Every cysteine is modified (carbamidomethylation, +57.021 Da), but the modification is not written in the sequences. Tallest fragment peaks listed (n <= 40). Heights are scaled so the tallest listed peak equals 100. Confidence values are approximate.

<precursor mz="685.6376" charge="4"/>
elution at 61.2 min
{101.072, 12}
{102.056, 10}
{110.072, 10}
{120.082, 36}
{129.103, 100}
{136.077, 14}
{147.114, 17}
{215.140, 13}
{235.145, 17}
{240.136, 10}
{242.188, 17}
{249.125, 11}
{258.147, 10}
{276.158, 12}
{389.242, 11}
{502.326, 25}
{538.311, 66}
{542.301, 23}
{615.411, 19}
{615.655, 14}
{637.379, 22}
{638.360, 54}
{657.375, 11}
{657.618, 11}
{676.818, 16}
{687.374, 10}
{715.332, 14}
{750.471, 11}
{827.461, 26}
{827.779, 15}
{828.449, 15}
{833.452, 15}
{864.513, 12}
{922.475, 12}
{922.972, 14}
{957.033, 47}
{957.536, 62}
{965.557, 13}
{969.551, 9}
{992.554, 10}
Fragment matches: 147.114 = y1 | 276.158 = y2 | 389.242 = y3 | 502.326 = y4 | 615.411 = y5 | 957.033 = y16++ | 638.360 = y16+++ | 992.554 = y17++ | 833.452 = y22+++ | 242.188 = b2 | 827.461 = b8 | 129.103 = y1-H2O | 258.147 = y2-H2O | 102.056 = imm(E) | 957.536 = y16++ 13C
Leading candidate: LKELNGTAPEEKKLTEDDLILLEK (0.90)
Mods: none
Calculated monoisotopic mass: 2738.4953 Da
Share of listed intensity explained: 51%
Bonds covered: 8 of 23
Taxon: Homo sapiens
Measured neutral mass: 2738.521 Da
Residues whose order the peaks leave open: L1-K2, E3-T7, P9-L19

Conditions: The material is from Homo sapiens. Experimental condition: extract: whole proteome; method: triplex SILAC (light/medium/heavy), basic reversed-phase fractionation, Q Exactive; silac mix: light DMSO, medium lenalidomide 1 uM, heavy lenalidomide 10 uM; fraction: 22. Cleavage enzyme: trypsin. Ions fragmented via HCD.